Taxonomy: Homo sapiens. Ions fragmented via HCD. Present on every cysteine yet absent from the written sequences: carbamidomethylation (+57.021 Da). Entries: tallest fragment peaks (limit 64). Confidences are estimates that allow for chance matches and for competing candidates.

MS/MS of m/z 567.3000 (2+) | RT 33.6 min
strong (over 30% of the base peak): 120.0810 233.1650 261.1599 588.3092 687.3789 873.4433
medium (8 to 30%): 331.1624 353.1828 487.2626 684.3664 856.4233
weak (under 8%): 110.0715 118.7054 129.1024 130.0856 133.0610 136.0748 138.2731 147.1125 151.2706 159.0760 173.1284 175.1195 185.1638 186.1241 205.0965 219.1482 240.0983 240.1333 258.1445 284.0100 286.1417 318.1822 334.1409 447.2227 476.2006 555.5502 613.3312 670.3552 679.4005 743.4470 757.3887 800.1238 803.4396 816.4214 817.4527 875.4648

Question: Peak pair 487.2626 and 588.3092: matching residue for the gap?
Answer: It works out to 101.0466, which fits threonine (T) (residue mass 101.0477).

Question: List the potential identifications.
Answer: LFGEVTRPTN
ID confidence: 99%

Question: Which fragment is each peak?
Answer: a2 = 233.1650; y8 = 873.4433; imm(F) = 120.0810; y6 = 687.3789; y5 = 588.3092; b2 = 261.1599; y3 = 331.1624; y4 = 487.2626; y8-NH3 = 856.4233; b4 = 447.2227; b3 = 318.1822; int. FGE = 334.1409; b7 = 803.4396; y6-NH3 = 670.3552; y7 = 816.4214; int. GEV = 286.1417; y1 = 133.0610; int. FG = 205.0965

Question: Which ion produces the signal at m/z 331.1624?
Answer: mz=331.1624; ion=y3; description=the last 3 residues (PTN), charge 1+

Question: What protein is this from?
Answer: Small ribosomal subunit protein mS33 (MRPS33, Q9Y291), residues 18 to 27.

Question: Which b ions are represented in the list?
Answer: b2, b3, b4 and b7.